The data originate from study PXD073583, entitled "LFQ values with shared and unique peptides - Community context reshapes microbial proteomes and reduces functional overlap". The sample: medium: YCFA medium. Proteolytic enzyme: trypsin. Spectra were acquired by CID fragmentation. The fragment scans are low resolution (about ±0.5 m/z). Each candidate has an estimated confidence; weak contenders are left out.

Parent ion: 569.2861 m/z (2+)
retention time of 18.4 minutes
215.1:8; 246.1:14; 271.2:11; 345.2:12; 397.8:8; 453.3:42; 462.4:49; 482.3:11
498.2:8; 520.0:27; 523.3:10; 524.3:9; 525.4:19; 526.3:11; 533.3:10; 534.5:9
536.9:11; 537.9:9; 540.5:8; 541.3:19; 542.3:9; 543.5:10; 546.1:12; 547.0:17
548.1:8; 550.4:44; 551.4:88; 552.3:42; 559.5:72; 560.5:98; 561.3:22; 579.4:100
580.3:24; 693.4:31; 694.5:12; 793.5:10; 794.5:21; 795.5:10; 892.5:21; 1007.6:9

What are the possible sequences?
VDETNPHVAR
Assignment confidence: 0.99

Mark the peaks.
246.1  y2 +AR
345.2  y3 +V
482.3  y4 +H
579.4  y5 +P
693.4  y6 +N
794.5  y7 +T
462.4  y8++ +E
520.0  y9++ +D
215.1  b2 +VD
793.5  b7
892.5  b8 +V
541.3  b5-H2O
560.5  parent-H2O++
580.3  y5 M+1
694.5  y6 M+1
795.5  y7 M+1

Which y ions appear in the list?
y2, y3, y4, y5, y6, y7, y8 and y9.

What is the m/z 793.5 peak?
The ion observed at m/z 793.5 is b7. It represents the first 7 residues (VDETNPH), charge 1+.